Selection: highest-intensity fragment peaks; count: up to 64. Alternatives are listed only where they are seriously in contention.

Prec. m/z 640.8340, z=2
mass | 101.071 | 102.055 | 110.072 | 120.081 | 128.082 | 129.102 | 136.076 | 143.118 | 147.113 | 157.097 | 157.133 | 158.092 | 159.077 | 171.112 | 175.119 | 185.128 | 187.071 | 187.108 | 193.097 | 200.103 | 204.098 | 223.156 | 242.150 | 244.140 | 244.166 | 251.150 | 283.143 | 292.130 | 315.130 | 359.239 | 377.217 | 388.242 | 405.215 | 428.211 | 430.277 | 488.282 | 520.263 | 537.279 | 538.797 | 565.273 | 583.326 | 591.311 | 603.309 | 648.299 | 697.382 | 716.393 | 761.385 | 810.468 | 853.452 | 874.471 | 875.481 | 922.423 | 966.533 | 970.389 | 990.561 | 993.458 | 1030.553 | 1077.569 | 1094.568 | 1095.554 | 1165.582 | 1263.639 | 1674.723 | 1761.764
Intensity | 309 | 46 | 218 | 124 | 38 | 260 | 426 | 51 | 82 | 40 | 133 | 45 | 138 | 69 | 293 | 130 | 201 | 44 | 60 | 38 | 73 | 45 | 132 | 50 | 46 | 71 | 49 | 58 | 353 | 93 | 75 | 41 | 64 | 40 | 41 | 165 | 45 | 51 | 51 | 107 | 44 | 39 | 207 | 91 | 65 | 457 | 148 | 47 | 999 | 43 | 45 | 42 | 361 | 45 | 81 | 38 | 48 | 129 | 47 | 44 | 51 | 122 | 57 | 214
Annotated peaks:
m/z 175.119: y1 +R
m/z 359.239: y3 +AI
m/z 488.282: y4 +E
m/z 603.309: y5 +D
m/z 716.393: y6 +L
m/z 853.452: y7 +H
m/z 966.533: y8 +L
m/z 187.071: b2 +DA
m/z 315.130: b3 +Q
m/z 428.211: b4 +L
m/z 565.273: b5 +H
m/z 283.143: b5++
m/z 922.423: b8 +LDE
m/z 993.458: b9 +A
m/z 158.092: y1-NH3
m/z 1077.569: y9-NH3
m/z 538.797: y9-H2O++
m/z 159.077: a2
m/z 537.279: a5
m/z 157.133: int(AI-CO)
m/z 185.128: int(AI)
m/z 200.103: int(AQ)
m/z 223.156: int(LH-CO)
m/z 242.150: int(QL)
m/z 251.150: int(LH)
m/z 101.071: Imm-Q
m/z 102.055: Imm-E
m/z 110.072: Imm-H
Interpretation: DAQLHLDEAIR
Est. probability: 50%
Close rivals: DAQLHLDEALR - 50%
The I/L forms fit the peaks equally well.
Precursor neutral mass: 1279.653 Da

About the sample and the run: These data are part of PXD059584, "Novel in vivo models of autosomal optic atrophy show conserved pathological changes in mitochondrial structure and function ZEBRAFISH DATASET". Species of origin: Danio rerio. The sample: material: larval heads. The peptides come from proteins digested with trypsin. Acquisition instrument: Q Exactive. The peak lists were processed by MaxQuant, which moves fragments of known charge to their 1+ m/z.